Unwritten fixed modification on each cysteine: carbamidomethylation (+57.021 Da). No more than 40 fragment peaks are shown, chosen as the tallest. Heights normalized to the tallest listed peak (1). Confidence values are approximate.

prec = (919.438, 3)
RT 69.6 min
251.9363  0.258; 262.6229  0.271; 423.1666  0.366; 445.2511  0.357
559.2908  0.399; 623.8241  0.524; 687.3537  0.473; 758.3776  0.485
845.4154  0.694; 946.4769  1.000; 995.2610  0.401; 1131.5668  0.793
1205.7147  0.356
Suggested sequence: YSTAMLNVISEGLDMNATSAQNAAQR (confidence 90%)
Molecular formula: C113H186N34O42S2; Explained intensity: 66%; Bond coverage: 7 of 25; Precursor neutral mass: 2755.292 Da; Order not shown by the fragments: Y1-M15, N16-A17, A23-R26
Fragment annotation: 946.4769 = y9 | 1131.5668 = y11 | 845.4154 = y8 | 758.3776 = y7 | 687.3537 = y6 | 559.2908 = y5 | 445.2511 = y4

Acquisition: For digestion, trypsin was used.